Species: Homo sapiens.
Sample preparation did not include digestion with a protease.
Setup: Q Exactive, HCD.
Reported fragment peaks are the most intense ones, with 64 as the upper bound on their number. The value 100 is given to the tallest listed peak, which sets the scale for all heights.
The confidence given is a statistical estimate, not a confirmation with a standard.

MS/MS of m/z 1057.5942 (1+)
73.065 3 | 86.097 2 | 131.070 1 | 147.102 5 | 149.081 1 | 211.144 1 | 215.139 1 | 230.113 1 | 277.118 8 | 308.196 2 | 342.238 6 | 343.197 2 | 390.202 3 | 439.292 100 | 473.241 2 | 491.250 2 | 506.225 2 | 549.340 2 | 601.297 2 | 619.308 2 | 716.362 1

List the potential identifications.
1. FEITQPPLL, probability 99%

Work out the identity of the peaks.
y3 342.238 | y4 439.292 | b2 277.118 | b3 390.202 | b4 491.250 | b5 619.308 | b6 716.362 | b4-H2O 473.241 | b5-H2O 601.297 | int. PL 211.144 | int. IT 215.139 | int. TQ 230.113 | int. PPL 308.196 | int. ITQ 343.197 | imm. L/I 86.097